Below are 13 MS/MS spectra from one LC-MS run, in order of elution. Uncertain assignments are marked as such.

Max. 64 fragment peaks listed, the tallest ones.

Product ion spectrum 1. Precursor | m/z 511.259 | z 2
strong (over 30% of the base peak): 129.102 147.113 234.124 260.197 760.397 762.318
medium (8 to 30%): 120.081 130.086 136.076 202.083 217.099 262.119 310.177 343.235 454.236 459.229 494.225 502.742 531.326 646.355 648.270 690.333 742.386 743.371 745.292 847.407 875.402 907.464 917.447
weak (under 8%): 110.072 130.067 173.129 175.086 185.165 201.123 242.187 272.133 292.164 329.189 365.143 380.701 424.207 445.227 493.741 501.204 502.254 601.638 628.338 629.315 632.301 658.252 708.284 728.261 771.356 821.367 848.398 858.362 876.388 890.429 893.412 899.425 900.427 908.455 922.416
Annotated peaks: y(1) +K 147.113, y(2) +L 260.197, y(4) +RD 531.326, y(5) +D 646.355, y(6) +N 760.397, y(6)++ 380.701, y(7) +F 907.464, y(7)++ 454.236, b(2) +NF 262.119, b(6) 762.318, b(7) +L 875.402, y(1)-H2O 129.102, y(1)-NH3 130.086, y(2)-H2O 242.187, y(5)-H2O 628.338, y(6)-H2O 742.386, y(6)-NH3 743.371, y(7)-H2O++ 445.227, b(6)-NH3 745.292, a(2) 234.124, a(7) 847.407, prec-H2O++ 502.254, prec-NH3++ 502.742, internal-NDRD 501.204, F immonium 120.081
Peptide: NFNDRDLK 0.99
Elemental formula: C43H68N14O15 | Theoretical neutral mass: 1020.4989 Da | Residues the ladder does not order: R5-D6

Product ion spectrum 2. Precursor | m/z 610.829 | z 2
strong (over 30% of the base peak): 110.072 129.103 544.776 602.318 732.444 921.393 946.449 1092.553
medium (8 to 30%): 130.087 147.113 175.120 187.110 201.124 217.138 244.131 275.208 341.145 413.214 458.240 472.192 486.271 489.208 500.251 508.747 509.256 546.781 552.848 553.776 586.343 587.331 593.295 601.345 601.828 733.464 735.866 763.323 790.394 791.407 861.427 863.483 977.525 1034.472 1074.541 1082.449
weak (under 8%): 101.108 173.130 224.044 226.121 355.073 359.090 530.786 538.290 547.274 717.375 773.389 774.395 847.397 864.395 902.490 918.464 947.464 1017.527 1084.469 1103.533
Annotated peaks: y(1) +K 147.113, y(2) +K 275.208, y(7) 732.444, y(8) +M 863.483, y(9) +N 977.525, y(10) +D 1092.553, y(10)++ 546.781, b(2) +KD 244.131, b(4) +NM 489.208, b(9) 946.449, b(10) +K 1074.541, y(1)-H2O 129.103, y(1)-NH3 130.087, b(2)-H2O 226.121, b(3)-NH3 341.145, b(4)-NH3 472.192, a(1) 101.108, prec-H2O++ 601.828, prec-NH3++ 602.318, internal-PFGGV 458.240
Peptide: KDNMPFGGVKK 0.99
Elemental formula: C54H89N15O15S | Theoretical neutral mass: 1219.6383 Da | Residues the ladder does not order: P5-V9

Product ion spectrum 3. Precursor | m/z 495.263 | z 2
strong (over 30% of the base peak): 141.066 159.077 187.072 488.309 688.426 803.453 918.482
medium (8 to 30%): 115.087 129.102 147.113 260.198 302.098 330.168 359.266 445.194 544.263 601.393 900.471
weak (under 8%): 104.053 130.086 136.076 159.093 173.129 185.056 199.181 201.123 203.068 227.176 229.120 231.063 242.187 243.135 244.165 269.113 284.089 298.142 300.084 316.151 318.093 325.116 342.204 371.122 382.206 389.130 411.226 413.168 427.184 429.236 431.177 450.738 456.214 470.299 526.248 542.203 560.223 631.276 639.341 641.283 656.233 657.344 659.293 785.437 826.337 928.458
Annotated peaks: y(1) +K 147.113, y(2) +L 260.198, y(3) +V 359.266, y(4) +E 488.309, y(5) +I 601.393, y(6) +S 688.426, y(7) +D 803.453, y(8) +D 918.482, b(2) +AD 187.072, b(3) +D 302.098, b(4) +S 389.130, y(1)-H2O 129.102, y(1)-NH3 130.086, y(2)-H2O 242.187, y(4)-H2O 470.299, y(7)-H2O 785.437, y(8)-H2O 900.471, y(8)-H2O++ 450.738, b(3)-H2O 284.089, b(4)-H2O 371.122, a(2) 159.077, internal-SI-CO 173.129, internal-DS-H2O 185.056, internal-SI 201.123, internal-DS 203.068, internal-EV 229.120, internal-DD 231.063, internal-IE 243.135, internal-DSI-H2O 298.142, internal-DDS-H2O 300.084, internal-DSI 316.151, internal-DDS 318.093, internal-SIE 330.168, internal-IEV 342.204, internal-SIEV 429.236, internal-DDSI 431.177, internal-DSIE 445.194
Peptide: ADDSIEVLK 0.99
Elemental formula: C42H72N10O17 | Theoretical neutral mass: 988.5077 Da | Residues the ladder does not order: none

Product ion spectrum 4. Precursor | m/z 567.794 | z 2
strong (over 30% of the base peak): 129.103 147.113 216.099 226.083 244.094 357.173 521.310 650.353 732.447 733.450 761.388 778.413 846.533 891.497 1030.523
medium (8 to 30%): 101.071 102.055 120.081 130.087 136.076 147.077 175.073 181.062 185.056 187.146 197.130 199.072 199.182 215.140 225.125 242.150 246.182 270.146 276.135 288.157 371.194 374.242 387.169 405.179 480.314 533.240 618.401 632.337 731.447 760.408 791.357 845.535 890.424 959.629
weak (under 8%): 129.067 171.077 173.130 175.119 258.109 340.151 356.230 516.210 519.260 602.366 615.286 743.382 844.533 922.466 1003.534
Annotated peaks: y(1) +K 147.113, y(2) +V 246.182, y(3) +Q 374.242, y(4) +F 521.310, y(5) +E 650.353, y(6) +Q 778.413, y(7) +L 891.497, b(2) +NE 244.094, y(1)-H2O 129.103, y(1)-NH3 130.087, y(3)-H2O 356.230, y(5)-H2O 632.337, y(6)-H2O 760.408, y(6)-NH3 761.388, b(2)-H2O 226.083, b(3)-NH3 340.151, a(2) 216.099, internal-LQ 242.150, internal-QE 258.109, internal-FQ 276.135, internal-ELQ 371.194, internal-QEF-H2O 387.169, internal-QEF 405.179, internal-QEFQ 533.240, Q immonium 101.071, E immonium 102.055, F immonium 120.081
Peptide: NELQEFQVK 0.99
Elemental formula: C50H79N13O17 | Theoretical neutral mass: 1133.5717 Da | Residues the ladder does not order: N1-E2

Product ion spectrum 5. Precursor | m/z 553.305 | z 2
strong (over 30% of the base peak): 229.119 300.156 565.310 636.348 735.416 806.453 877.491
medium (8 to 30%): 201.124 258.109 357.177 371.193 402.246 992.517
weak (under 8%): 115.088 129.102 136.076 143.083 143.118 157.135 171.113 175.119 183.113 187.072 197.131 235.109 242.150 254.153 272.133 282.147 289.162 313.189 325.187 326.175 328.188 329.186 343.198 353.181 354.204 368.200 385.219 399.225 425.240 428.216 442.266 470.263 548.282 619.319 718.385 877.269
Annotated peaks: y(1) +R 175.119, y(2) +N 289.162, y(3) +L 402.246, y(4) +Y 565.310, y(5) +A 636.348, y(6) +V 735.416, y(7) +A 806.453, y(8) +A 877.491, y(9) +D 992.517, b(2) +LD 229.119, b(3) +A 300.156, b(4) +A 371.193, b(5) +V 470.263, y(2)-NH3 272.133, y(3)-NH3 385.219, y(4)-NH3 548.282, y(5)-NH3 619.319, y(6)-NH3 718.385, b(3)-H2O 282.147, b(4)-H2O 353.181, a(2) 201.124, a(4) 343.198, a(5) 442.266, internal-AA-CO 115.088, internal-AA 143.083, internal-AV-CO 143.118, internal-AV 171.113, internal-DA 187.072, internal-AY 235.109, internal-AAV 242.150, internal-DAA 258.109, internal-AAVA 313.189, internal-DAAV 357.177, Y immonium 136.076
Peptide: LDAAVAYLNR 0.99
Elemental formula: C49H80N14O15 | Theoretical neutral mass: 1104.5928 Da | Residues the ladder does not order: none

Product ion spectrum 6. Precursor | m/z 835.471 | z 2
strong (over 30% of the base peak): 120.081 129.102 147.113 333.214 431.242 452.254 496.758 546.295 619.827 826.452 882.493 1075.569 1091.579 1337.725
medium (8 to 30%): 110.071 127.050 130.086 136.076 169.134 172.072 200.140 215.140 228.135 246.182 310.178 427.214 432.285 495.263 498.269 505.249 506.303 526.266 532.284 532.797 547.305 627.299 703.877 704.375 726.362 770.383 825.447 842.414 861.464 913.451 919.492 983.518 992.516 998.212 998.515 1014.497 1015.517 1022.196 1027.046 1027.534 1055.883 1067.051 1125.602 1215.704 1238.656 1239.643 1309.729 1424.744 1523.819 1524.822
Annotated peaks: y(1) +K 147.113, y(2) +V 246.182, y(3) +S 333.214, y(4) +V 432.285, y(7) +M[Oxidation]VF 825.447, b(10) 992.516, b(10)++ 496.758, b(11) +V 1091.579, b(11)++ 546.295, b(12) +F 1238.656, b(12)++ 619.827, b(13) +V 1337.725, b(14) +S 1424.744, b(15) +V 1523.819, y(1)-H2O 129.102, y(1)-NH3 130.086, b(14)-H2O++ 703.877, b(14)-NH3++ 704.375, a(13) 1309.729, prec-H2O++ 826.452, H immonium 110.071, F immonium 120.081, b(15) M+1 1524.822
Peptide: RLPAGGVGHM[Oxidation]VFVSVK 0.85 or something else 0.15
Elemental formula: C75H124N22O19S | Theoretical neutral mass: 1668.9134 Da | Residues the ladder does not order: R1-H9

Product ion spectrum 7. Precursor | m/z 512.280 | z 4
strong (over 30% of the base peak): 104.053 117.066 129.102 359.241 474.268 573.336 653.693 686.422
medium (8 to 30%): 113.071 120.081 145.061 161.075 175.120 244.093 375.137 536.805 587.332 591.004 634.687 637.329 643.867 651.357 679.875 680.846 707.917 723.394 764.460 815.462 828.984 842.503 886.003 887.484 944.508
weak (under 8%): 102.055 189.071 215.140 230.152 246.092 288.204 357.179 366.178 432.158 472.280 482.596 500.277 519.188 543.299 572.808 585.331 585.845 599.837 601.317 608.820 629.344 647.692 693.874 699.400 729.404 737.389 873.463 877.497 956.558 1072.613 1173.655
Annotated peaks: y(1) +R 175.120, y(2) +L 288.204, y(3) +A 359.241, y(4) +D 474.268, y(5) +V 573.336, y(6) +I 686.422, y(7) +E 815.462, y(8) +E 944.508, y(9) +K 1072.613, y(9)++ 536.805, y(10) +T 1173.655, y(10)++ 587.332, y(11)++ +I 643.867, y(12)++ +K 707.917, y(12)+++ 472.280, y(13)++ +L 764.460, y(14)++ +E 828.984, y(15)++ +N 886.003, y(15)+++ 591.004, y(16)+++ +M 634.687, y(17)+++ +G 653.693, b(2) +SG 145.061, b(5) +MNE 519.188, b(8) +LKI 873.463, b(12)++ 680.846, b(13)++ +I 737.389, y(12)-NH3++ 699.400, y(15)-NH3++ 877.497, a(2) 117.066, internal-GM-CO 161.075, internal-GM 189.071, internal-IT 215.140, internal-TK 230.152, internal-NE 244.093, internal-MN 246.092, internal-NEL 357.179, internal-MNE 375.137, internal-GMNE 432.158, E immonium 102.055, M immonium 104.053
Peptide: SGMNELKITKEEIVDALR 0.99
Elemental formula: C87H152N24O30S | Theoretical neutral mass: 2045.0827 Da | Residues the ladder does not order: none

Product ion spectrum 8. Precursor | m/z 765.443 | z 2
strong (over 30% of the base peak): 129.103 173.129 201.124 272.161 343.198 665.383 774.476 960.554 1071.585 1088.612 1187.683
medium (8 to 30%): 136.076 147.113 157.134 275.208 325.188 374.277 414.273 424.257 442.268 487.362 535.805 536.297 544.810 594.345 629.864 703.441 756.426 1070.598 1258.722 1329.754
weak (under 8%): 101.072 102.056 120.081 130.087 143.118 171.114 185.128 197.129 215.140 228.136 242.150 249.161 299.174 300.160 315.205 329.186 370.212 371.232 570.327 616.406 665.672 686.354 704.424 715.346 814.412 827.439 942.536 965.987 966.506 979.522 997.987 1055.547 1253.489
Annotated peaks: y(1) +K 147.113, y(2) +K 275.208, y(3) +V 374.277, y(4) +I 487.362, y(5) +E 616.406, y(6) +S 703.441, y(7) +A 774.476, y(8) +W 960.554, y(9) +Q 1088.612, y(9)++ 544.810, y(10) +V 1187.683, y(10)++ 594.345, y(11) +A 1258.722, y(11)++ 629.864, y(12) +A 1329.754, y(12)++ 665.383, b(2) +SL 201.124, b(3) +A 272.161, b(4) +A 343.198, b(5) +V 442.268, b(6) +Q 570.327, b(8) +WA 827.439, y(1)-H2O 129.103, y(1)-NH3 130.087, y(8)-H2O 942.536, y(9)-H2O 1070.598, y(9)-NH3 1071.585, y(9)-H2O++ 535.805, y(9)-NH3++ 536.297, b(4)-H2O 325.188, b(5)-H2O 424.257, a(2) 173.129, a(4) 315.205, a(5) 414.273, internal-AV-CO 143.118, internal-LA-CO 157.134, internal-AV 171.114, internal-LA 185.128, internal-VQ 228.136, internal-AAV 242.150, internal-AVQ 299.174, internal-AAVQ 370.212, Q immonium 101.072, E immonium 102.056
Peptide: SLAAVQWASEIVKK 0.99
Elemental formula: C70H116N18O20 | Theoretical neutral mass: 1528.8613 Da | Residues the ladder does not order: S1-L2

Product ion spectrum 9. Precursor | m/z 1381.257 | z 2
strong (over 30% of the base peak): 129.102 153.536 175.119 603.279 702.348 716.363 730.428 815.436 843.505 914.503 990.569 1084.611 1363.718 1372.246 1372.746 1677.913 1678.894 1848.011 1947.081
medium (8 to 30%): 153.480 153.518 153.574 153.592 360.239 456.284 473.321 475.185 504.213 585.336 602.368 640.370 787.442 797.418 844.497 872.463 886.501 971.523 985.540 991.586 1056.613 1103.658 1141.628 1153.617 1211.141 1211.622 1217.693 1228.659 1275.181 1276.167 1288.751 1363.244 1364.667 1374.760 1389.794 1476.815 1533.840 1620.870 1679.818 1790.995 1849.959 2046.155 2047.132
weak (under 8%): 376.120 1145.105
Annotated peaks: y(1) +R 175.119, y(3) +GK 360.239, y(4) +L 473.321, y(5) +E 602.368, y(6) +Q 730.428, y(7) +I 843.505, y(8) +F 990.569, y(9) +L 1103.658, y(10) +N 1217.693, y(11) +A 1288.751, y(12) +T 1389.794, y(13) +S 1476.815, y(14) +G 1533.840, y(15) +S 1620.870, y(16) +G 1677.913, y(17) +L 1790.995, y(18) +G 1848.011, y(19) +V 1947.081, y(20) +V 2046.155, y(22)++ +EM 1153.617, y(23)++ +D 1211.141, y(24)++ +K 1275.181, b(4) 456.284, b(5) +E 585.336, b(6) +M 716.363, b(7) +V 815.436, b(8) +V 914.503, b(9) +G 971.523, b(10) +L 1084.611, b(11) +G 1141.628, b(12) +S 1228.659, b(22)++ 1145.105, b(7)-H2O 797.418, b(12)-NH3 1211.622, a(7) 787.442, a(10) 1056.613, prec-H2O++ 1372.246, prec-NH3++ 1372.746, internal-DEM 376.120, internal-DEMV 475.185, internal-KDEM 504.213
Peptide: LVKDEMVVGLGSGSTANLFIQELGKR 0.99
Elemental formula: C121H205N33O38S | Theoretical neutral mass: 2760.4844 Da | Residues the ladder does not order: L1-V2, G24-K25

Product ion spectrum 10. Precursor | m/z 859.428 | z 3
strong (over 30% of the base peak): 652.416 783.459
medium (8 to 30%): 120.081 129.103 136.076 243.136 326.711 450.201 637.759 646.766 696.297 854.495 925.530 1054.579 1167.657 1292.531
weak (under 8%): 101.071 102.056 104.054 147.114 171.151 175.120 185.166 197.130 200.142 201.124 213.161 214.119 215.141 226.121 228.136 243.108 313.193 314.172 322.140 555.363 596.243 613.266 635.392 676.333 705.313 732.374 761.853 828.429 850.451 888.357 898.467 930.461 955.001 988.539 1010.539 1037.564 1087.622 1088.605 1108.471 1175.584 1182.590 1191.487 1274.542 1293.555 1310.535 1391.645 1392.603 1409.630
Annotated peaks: y(1) +R 175.120, y(5) 555.363, y(6) +P 652.416, y(6)++ 326.711, y(7) +M 783.459, y(8) +A 854.495, y(9) +A 925.530, y(10) +E 1054.579, y(11) +I 1167.657, b(3) +TGY 322.140, b(4) +Q 450.201, b(5) +Y 613.266, b(8) +SGM 888.357, b(12) 1310.535, y(6)-NH3 635.392, b(5)-NH3 596.243, b(11)-H2O 1191.487, b(12)-H2O 1292.531, internal-VI-CO 185.166, internal-TV 201.124, internal-VI 213.161, internal-IE-CO 215.141, internal-IE 243.136, internal-IEA 314.172, Q immonium 101.071, E immonium 102.056, M immonium 104.054, Y immonium 136.076
Peptide: TGYQYSGMGYTTVIEAAMPPLVAR 0.99
Elemental formula: C115H178N28O35S2 | Theoretical neutral mass: 2575.2451 Da | Residues the ladder does not order: T1-Y3, S6-M8, G9-T12, P20-A23

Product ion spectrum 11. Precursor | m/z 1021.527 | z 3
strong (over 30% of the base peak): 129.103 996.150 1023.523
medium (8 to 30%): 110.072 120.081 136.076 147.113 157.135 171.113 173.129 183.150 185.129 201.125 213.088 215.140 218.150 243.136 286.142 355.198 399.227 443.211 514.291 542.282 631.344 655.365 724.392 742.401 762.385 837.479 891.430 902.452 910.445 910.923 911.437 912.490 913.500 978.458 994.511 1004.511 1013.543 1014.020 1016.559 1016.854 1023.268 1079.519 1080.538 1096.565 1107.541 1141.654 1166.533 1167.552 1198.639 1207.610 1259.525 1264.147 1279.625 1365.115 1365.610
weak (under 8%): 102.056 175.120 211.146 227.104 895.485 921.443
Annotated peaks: y(1) +K 147.113, y(2) +A 218.150, y(6) 631.344, y(7) +M 762.385, y(8) +E 891.430, y(9) +S 978.458, y(10) +T 1079.519, y(11) +S 1166.533, y(12) +L 1279.625, b(2) +AL 185.129, b(4) +EE 443.211, b(5) +V 542.282, b(6) +L 655.365, b(7) +S 742.401, b(9) +LG 912.490, y(1)-H2O 129.103, y(2)-NH3 201.125, b(7)-H2O 724.392, b(8)-H2O 837.479, a(2) 157.135, a(5) 514.291, internal-DLG 286.142, E immonium 102.056
Peptide: ALEEVLSLGLTTP[Oxidation]DLGGTLSTSEMGQEVAK 0.99
Elemental formula: C130H220N32O50S | Theoretical neutral mass: 3061.5377 Da | Residues the ladder does not order: A1-L2, L8-G9, L10-T18, G25-V28

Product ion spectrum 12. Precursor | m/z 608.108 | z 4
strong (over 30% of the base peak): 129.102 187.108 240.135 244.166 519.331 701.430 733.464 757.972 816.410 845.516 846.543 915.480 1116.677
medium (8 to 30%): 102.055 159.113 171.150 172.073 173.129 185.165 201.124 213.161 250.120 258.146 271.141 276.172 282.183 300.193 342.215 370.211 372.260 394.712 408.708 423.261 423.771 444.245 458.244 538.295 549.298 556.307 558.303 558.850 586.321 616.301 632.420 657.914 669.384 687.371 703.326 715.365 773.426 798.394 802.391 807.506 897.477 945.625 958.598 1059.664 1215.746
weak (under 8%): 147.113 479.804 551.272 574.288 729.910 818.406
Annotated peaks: y(1) +K 147.113, y(2) +P 244.166, y(3) +K 372.260, y(4) +F 519.331, y(5) +I 632.420, y(6) +T 733.464, y(7) +I 846.543, y(7)++ 423.771, y(8) +V 945.625, y(9) +N 1059.664, y(10) +G 1116.677, y(10)++ 558.850, y(11) +V 1215.746, y(12)++ +V 657.914, y(13)++ +S 701.430, y(14)++ +I 757.972, y(15)++ +V 807.506, b(2) +IS 201.124, b(7) 687.371, b(8) +E 816.410, b(8)++ 408.708, b(9) +V 915.480, b(9)++ 458.244, b(11)++ +IS 558.303, y(1)-H2O 129.102, b(8)-H2O 798.394, b(9)-H2O 897.477, b(11)-H2O++ 549.298, a(2) 173.129, internal-SV-CO 159.113, internal-GN 172.073, internal-VI-CO 185.165, internal-SV 187.108, internal-VI 213.161, internal-KE-H2O 240.135, internal-KE 258.146, internal-VGN 271.141, internal-FK 276.172, internal-VIS-H2O 282.183, internal-VIS 300.193, internal-VVGN 370.211, E immonium 102.055
Peptide: ISKETGAEVISVVGNVITIFKPK 0.99
Elemental formula: C111H189N27O33 | Theoretical neutral mass: 2428.3941 Da | Residues the ladder does not order: I1-S2, K3-A7

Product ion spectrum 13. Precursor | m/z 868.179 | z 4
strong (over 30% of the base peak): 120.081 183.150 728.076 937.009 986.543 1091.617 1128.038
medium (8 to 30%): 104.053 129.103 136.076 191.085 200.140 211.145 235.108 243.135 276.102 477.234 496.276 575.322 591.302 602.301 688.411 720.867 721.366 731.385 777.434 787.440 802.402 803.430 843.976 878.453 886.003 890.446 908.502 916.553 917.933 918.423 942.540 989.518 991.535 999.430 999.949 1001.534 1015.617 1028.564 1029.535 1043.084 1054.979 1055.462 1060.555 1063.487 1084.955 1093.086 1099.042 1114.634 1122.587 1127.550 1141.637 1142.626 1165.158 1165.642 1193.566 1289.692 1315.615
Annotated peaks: y(5) 591.302, y(8) +DAI 890.446, y(9) +V 989.518, y(10) +A 1060.555, b(8) 731.385, b(9) +F 878.453, b(10) +I 991.535, b(10)++ 496.276, b(11) +M 1122.587, y(1)-H2O 129.103, M immonium 104.053, F immonium 120.081
Peptide: KGVAGGNFFIMAENNMAALMAAEAAVDAISEVEK 0.60 or something else 0.40
Probably co-isolated: SMGLNVIGKEIFPIVGELSSEIIR, charge 3, m/z 867.82; its peaks: b(3) 276.102, b(6) 602.301, b(10) 1029.535, b(11) 1142.626, b(12) 1289.692

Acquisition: Species in the dataset: Nitratidesulfovibrio vulgaris str. Hildenborough and Methanococcus maripaludis S2. Sample conditions: treatment: monoculture; material: whole cells; medium: CCMA medium, anaerobic, 37 °C; time: stationary phase. Protease: trypsin. Acquisition: HCD on Orbitrap Exploris 480.